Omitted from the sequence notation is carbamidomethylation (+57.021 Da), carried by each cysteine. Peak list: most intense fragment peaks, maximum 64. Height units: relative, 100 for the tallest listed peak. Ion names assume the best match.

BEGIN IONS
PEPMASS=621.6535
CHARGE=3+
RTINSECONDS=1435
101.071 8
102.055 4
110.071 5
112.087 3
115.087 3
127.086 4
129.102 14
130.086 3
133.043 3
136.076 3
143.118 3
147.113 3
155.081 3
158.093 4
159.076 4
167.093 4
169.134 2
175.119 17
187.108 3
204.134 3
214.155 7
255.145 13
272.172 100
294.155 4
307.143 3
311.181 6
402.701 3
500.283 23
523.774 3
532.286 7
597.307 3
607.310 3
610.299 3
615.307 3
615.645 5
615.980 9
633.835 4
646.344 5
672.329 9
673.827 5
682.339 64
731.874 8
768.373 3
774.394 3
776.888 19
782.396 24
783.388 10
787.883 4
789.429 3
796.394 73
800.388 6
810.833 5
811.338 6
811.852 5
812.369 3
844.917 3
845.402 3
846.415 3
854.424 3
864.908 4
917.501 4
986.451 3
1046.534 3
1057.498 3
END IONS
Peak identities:
175.119: y1
272.172: y2
500.283: y4
615.307: y5
672.329: y6
800.388: y7
986.451: y9
1057.498: y10
776.888: y14(2+)
155.081: b2
311.181: b3
532.286: b10(2+)
682.339: b13(2+)
731.874: b14(2+)
796.394: b15(2+)
844.917: b16(2+)
158.093: y1-NH3
255.145: y2-NH3
768.373: y14-NH3(2+)
294.155: b3-NH3
789.429: b7-NH3
917.501: b9-NH3
1046.534: b10-NH3
523.774: b10-NH3(2+)
673.827: b13-NH3(2+)
787.883: b15-NH3(2+)
127.086: a2
615.645: p-H2O(3+)
615.980: p-NH3(3+)
101.071: imm Q
102.055: imm E
112.087: imm R-NH3
Rank 1: GPRPIREAGEQGDVEPR (secure, 99%)
Theoretical neutral mass: 1861.9395 Da | Mass error: -0.4 ppm | Cleavages seen: 11 of 16 | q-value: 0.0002 | From protein: Ras GTPase-activating protein-binding protein 1 (G3BP1, A0A9L0RQY4) | Position in protein: 360-376 | Protein's organism: Equus caballus

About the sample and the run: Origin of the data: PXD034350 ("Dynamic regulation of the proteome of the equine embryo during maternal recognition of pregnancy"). Sample organism: Equus caballus. The sample: material: embryo (conceptus). Peptides were generated by digestion with trypsin. Recorded with HCD fragmentation (instrument: Q Exactive HF).